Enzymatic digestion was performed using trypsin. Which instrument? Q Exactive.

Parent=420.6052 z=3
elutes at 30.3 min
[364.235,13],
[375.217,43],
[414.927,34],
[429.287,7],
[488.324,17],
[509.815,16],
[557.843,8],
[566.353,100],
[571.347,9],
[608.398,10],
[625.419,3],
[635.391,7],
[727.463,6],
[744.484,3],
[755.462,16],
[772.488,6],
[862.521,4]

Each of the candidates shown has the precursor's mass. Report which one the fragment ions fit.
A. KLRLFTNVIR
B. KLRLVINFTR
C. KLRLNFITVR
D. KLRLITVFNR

Candidate C, KLRLNFITVR. b and y ions matched: 4 for A, 4 for B, 8 for C and 4 for D.

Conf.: near certain, 99%
Marked peaks:
y(4)+: 488.324
y(5)+ +F: 635.391
y(6)++ +N: 375.217
y(7)+ +L: 862.521
y(8)++ +R: 509.815
y(9)++ +L: 566.353
b(5)+: 625.419
b(6)+ +F: 772.488
y(9)-NH3++: 557.843
b(5)-NH3+: 608.398
b(6)-NH3+: 755.462
prec-NH3+++: 414.927